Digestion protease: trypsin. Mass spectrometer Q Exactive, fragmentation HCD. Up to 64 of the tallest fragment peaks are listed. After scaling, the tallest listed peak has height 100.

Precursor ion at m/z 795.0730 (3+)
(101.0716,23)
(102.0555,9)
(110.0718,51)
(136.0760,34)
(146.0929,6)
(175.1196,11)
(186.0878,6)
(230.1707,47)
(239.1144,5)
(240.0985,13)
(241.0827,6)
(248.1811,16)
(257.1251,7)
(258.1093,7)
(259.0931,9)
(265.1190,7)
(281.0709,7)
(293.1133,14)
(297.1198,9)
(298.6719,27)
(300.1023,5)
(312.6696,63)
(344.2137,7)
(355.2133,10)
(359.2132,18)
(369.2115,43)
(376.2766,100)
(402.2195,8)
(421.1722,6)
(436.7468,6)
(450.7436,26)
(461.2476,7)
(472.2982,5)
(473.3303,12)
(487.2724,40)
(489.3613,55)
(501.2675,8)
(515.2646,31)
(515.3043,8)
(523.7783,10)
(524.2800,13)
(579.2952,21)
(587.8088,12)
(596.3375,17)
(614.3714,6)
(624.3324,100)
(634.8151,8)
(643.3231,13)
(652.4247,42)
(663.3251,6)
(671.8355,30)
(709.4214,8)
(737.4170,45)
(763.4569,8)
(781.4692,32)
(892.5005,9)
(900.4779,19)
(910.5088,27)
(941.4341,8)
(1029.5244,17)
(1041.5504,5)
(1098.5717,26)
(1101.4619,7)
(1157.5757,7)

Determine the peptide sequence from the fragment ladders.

The precursor at m/z 795.0730 with charge 3+ has a neutral mass of 2382.197 Da.

The y ions, taken from the C-terminus, build up from water plus a proton (19.018):
y1 376.2766: +357.2588 = K(+229.16)
y2 489.3613: +113.0847 = L/I
y3 652.4247: +163.0634 = Y
y4 781.4692: +129.0445 = E
y5 910.5088: +129.0396 = E
y6 1041.5504: +131.0416 = M
y7 1098.5717: +57.0213 = G
Between the last y ion and the whole peptide (MH+): 1284.63 = a gap (residues unknown)

From a start of one proton (1.007), the b ions read from the N-terminal end:
b1 359.2132: +358.2059 = E with the terminal +229.16
b2 487.2724: +128.0592 = Q
b3 624.3324: +137.0600 = H
b4 737.4170: +113.0846 = L/I
b5 900.4779: +163.0609 = Y
b6 1029.5244: +129.0465 = E
b7 1157.5757: +128.0513 = Q

From b 1157.5757, y 1098.5717 and the neutral mass: 128.06 = Q

The spectrum matches (tmt)-EQHIYEQQGMEEYIK(tmt), whose calculated mass is 2382.193 Da. The masses do not tell L from I, so that choice is not read from the ladders.

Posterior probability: 99%
Peak identities: 101.07 [immonium Q]; 102.06 [immonium E]; 110.07 [immonium H]; 136.08 [immonium Y]; 186.09 [int QG]; 230.17 [whole tag]; 240.10 [int EQ-H2O]; 241.08 [int EE-H2O]; 257.13 [int QQ]; 258.11 [int EQ]; 259.09 [int EE]; 265.12 [int YE-CO]; 293.11 [int YE]; 312.67 [b3++]; 359.21 [b1]; 369.21 [b4++]; 376.28 [y1]; 421.17 [int YEQ]; 450.74 [b5++]; 487.27 [b2]; 489.36 [y2]; 515.26 [b6++]; 579.30 [b7++]; 596.34 [a3]; 624.33 [b3]; 634.82 [b8-NH3++]; 643.32 [b8++]; 652.42 [y3]; 663.33 [b9-NH3++]; 671.84 [b9++]; 709.42 [a4]; 737.42 [b4]; 763.46 [y4-H2O]; 781.47 [y4]; 892.50 [y5-H2O]; 900.48 [b5]; 910.51 [y5]; 1029.52 [b6]; 1041.55 [y6]; 1098.57 [y7]; 1157.58 [b7]